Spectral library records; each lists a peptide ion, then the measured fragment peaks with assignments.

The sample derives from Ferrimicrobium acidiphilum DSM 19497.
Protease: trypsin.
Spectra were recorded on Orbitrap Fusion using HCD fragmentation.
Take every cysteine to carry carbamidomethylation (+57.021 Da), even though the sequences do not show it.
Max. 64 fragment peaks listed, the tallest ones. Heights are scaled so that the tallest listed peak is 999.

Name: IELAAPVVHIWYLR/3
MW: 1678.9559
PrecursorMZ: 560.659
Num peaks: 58
157.134 39 int(LA-28)
169.097 13 int(AP)
169.134 41 int(PV-28)
173.386 29
173.404 23
175.119 34 y1
185.129 105 int(LA)
197.129 75 int(PV)
215.139 484 a2
237.135 12 int(VH)
240.135 13 int(AAP)
243.134 579 b2
256.166 42 int(LAA)
268.166 42 int(APV)
288.203 15 y2
296.161 52 int(ELA-18)
296.198 45 int(PVV)
314.172 64 int(ELA)
339.203 28 int(AAPV)
356.219 70 b3
367.196 16
367.237 14 int(APVV)
385.210 41 int(ELAA)
394.899 26
427.255 19 b4
433.256 31 y3-18
438.274 23
444.250 83 y6^2
451.268 45 y3
452.282 24
493.784 86 y7^2
504.295 17
543.320 28 y8^2
546.342 31 int(PVVHI)
551.357 21
575.334 15
591.760 15
591.845 999 y9^2
617.378 18
618.366 13
618.857 17
627.364 420 y10^2
637.347 197 y4
662.883 340 y11^2
688.418 46
719.425 608 y12^2
732.418 10 int(PVVHIW)
750.432 201 y5
774.941 73 y13-18^2
775.442 82 y13-18^2 M+1
783.947 149 y13^2
801.501 27
887.491 408 y6
986.559 226 y7
1085.626 96 y8
1182.679 417 y9
1253.714 48 y10
1324.752 33 y11
Confidence: 0.99

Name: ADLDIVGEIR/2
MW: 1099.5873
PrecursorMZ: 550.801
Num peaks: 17
107.767 146
131.467 224
157.926 270
171.187 210
173.387 999
173.405 527
185.086 224
201.929 243
412.993 258
455.681 297
460.254 325
474.265 690 y4
523.272 263
573.335 897 y5
686.426 734 y6
801.450 519 y7
914.533 353 y8
Confidence: 0.99